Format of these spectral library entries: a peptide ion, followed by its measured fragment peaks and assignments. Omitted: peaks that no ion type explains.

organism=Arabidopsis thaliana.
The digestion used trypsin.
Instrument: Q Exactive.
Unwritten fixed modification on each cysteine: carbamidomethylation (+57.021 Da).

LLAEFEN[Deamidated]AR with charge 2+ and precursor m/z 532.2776
[120.082,219] immonium F
[157.133,38] internal LA-CO
[158.093,47] y1-NH3
[159.077,46] internal N[Deamidated]A-CO
[173.093,59] internal AE-CO
[175.120,168] y1
[185.129,21] internal LA
[187.072,25] internal N[Deamidated]A
[199.182,611] a2
[201.088,64] internal AE
[227.177,246] b2
[246.157,999] y2
[249.124,58] internal EF-CO
[277.119,71] internal EF
[298.213,47] b3
[314.175,24] internal LAE
[343.172,19] y3-H2O
[361.185,166] y3
[490.227,77] y4
[637.301,199] y5
[766.339,158] y6
[837.377,538] y7
[950.455,64] y8
Probability: 99%

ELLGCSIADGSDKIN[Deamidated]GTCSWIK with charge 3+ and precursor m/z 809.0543
[129.103,252] y1-H2O
[130.087,83] y1-NH3
[133.044,245] immonium C(cam)
[147.113,209] y1
[159.092,229] immonium W
[215.140,999] a2
[225.124,177] b2-H2O
[243.135,604] b2
[260.089,67] internal DGS
[260.197,91] y2
[305.092,77] internal GCS
[338.208,243] b3-H2O
[395.230,92] b4-H2O
[733.845,154] y13^2+
[791.377,59] y14^2+
[826.884,328] y15^2+
[851.412,499] y7
[883.421,77] y16^2+
[926.952,272] y17^2+
[966.438,483] y8
[1035.462,347] y19^2+
[1079.519,158] y9
[1092.001,85] y20^2+
[1207.601,60] y10
[1466.671,69] y13
[1652.769,71] y15
[1653.761,89] y15 isotope
Probability: 98%

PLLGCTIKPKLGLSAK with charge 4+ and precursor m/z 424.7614
[129.103,999] y1-H2O
[130.087,315] y1-NH3
[133.044,90] immonium C(cam)
[147.114,500] y1
[183.150,538] a2
[200.141,108] y2-H2O
[201.124,240] y2-NH3
[211.145,228] b2
[218.151,232] y2
[258.147,77] internal GLS
[305.183,144] y3
[319.108,96] internal GCT
[407.267,70] y8^2+
[471.313,75] y9^2+
[475.291,267] y5
[588.368,232] y6
[658.394,93] y12^2+
[678.392,158] y13-NH3^2+
[686.907,326] y13^2+
[743.452,109] y14^2+
[795.509,76] y8-H2O
[813.524,404] y8
[941.620,105] y9
Probability: 99%